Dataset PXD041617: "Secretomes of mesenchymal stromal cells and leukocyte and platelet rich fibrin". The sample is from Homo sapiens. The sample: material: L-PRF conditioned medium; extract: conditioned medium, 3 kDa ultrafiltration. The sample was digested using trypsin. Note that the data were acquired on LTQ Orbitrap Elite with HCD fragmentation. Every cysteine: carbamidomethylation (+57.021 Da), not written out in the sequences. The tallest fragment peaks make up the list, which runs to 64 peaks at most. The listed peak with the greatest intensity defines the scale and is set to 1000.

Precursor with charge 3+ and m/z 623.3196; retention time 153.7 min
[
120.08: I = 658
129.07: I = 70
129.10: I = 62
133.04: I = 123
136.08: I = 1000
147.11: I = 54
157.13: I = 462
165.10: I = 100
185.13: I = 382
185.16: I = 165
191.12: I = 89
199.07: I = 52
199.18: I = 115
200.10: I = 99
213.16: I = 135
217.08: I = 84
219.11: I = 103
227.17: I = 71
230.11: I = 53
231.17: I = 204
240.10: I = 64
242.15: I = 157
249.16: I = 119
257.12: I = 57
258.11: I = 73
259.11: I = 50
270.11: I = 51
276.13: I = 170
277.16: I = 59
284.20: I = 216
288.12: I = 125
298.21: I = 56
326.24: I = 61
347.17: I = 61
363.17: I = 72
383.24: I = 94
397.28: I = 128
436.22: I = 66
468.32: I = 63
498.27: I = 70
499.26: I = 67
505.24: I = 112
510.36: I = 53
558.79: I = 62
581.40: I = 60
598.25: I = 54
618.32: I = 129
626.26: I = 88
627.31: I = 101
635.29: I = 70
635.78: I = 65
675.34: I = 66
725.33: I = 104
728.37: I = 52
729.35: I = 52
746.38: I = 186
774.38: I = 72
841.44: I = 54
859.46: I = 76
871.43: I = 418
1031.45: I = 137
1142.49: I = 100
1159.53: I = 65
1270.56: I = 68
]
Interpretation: FQSAAIGALQEASEAYLV [fairly confident, 90%]
PTMs: none
Calculated monoisotopic mass: 1866.9363 Da
Precursor error: +0.3 ppm
Matched intensity: 41%
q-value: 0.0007
Observed mass: 1866.937 Da
Specificity: one end was not made by the enzyme
Residues the ladder does not order: F1-Q2, Q10-Y16, L17-V18
Assigned peaks: y2 (231.17), b2 (276.13), b3 (363.17), b5 (505.24), b6 (618.32), b7 (675.34), b8 (746.38), b9 (859.46), y2-H2O (213.16), b2-NH3 (259.11), b8-H2O (728.37), b8-NH3 (729.35), internal SAA (230.11), internal AIG (242.15), internal EAS-H2O (270.11), internal EAS (288.12), F immonium (120.08), Y immonium (136.08)